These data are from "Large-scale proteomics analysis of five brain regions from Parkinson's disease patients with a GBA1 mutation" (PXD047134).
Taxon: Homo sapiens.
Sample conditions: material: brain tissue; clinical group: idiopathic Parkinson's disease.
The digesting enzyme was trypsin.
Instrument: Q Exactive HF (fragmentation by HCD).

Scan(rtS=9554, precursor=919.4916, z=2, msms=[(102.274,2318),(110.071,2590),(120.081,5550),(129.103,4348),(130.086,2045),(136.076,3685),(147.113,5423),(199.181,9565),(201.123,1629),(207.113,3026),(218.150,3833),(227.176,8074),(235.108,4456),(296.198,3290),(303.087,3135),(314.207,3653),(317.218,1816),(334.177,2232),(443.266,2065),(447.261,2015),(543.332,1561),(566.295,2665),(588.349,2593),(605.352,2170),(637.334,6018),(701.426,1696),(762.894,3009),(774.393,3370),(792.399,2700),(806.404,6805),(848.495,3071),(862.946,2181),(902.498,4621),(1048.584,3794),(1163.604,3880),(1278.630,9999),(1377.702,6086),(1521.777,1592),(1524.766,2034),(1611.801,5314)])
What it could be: {"LLSFVDDEAFIRDVAK": 0.99}
Theoretical neutral mass: 1836.9622 Da | From protein: Glycogen phosphorylase, muscle form (PYGM, P11217) | Measured neutral mass: 1836.969 Da
Identified fragments:
1278.630 → y11+
199.181 → a2+
227.176 → b2+
806.404 → y14++
1377.702 → y12+
120.081 → imm F
147.113 → y1+
1611.801 → y14+
235.108 → int(SF)
129.103 → y1-H2O+
1163.604 → y10+
218.150 → y2+
1048.584 → y9+
314.207 → b3+
296.198 → b3-H2O+
848.495 → y7+
207.113 → int(SF-CO)
762.894 → y13++
588.349 → y5+
334.177 → int(SFV)
862.946 → y15++
443.266 → b4-H2O+
130.086 → y1-NH3+
1524.766 → y13+
447.261 → int(LSFV)
317.218 → y3+
701.426 → y6+
201.123 → y2-NH3+